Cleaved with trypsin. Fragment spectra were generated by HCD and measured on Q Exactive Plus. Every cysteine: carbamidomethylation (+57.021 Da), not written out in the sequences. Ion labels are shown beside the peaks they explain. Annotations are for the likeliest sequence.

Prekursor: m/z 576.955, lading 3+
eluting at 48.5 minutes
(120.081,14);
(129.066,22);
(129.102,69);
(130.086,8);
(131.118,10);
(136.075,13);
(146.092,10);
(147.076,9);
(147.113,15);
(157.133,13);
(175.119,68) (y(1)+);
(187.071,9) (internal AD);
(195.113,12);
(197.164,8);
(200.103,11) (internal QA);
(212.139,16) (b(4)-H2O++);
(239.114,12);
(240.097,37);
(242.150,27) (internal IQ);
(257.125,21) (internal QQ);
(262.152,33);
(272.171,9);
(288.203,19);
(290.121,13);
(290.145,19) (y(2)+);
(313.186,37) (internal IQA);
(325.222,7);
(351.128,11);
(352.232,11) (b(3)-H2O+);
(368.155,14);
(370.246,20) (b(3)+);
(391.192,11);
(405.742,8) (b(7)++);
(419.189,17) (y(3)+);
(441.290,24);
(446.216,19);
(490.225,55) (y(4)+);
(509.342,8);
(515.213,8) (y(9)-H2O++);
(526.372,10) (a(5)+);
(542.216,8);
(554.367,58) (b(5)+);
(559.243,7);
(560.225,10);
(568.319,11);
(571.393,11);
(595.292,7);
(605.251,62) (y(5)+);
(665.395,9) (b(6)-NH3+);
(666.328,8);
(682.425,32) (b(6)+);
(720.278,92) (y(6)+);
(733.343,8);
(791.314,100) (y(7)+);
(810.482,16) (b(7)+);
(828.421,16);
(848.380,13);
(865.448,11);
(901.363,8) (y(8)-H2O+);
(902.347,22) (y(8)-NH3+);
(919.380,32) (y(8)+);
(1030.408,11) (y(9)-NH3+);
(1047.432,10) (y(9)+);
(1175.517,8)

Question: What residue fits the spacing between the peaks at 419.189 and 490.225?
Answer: Observed difference: 71.036. Matching residue: alanine (A). Residue mass: 71.037.

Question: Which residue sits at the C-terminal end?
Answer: Arginine, symbol R.

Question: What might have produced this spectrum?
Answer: KIQALQQQADDAEDR
Posterior probability: 0.99

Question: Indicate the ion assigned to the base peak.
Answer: The peak at m/z 791.314 is assigned to y(7)+, which represents the last 7 residues (ADDAEDR), charge 1+.

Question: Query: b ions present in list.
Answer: b3, b5, b6 and b7.

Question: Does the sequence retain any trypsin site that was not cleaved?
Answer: Cleavage did not occur after K1; the total is 1.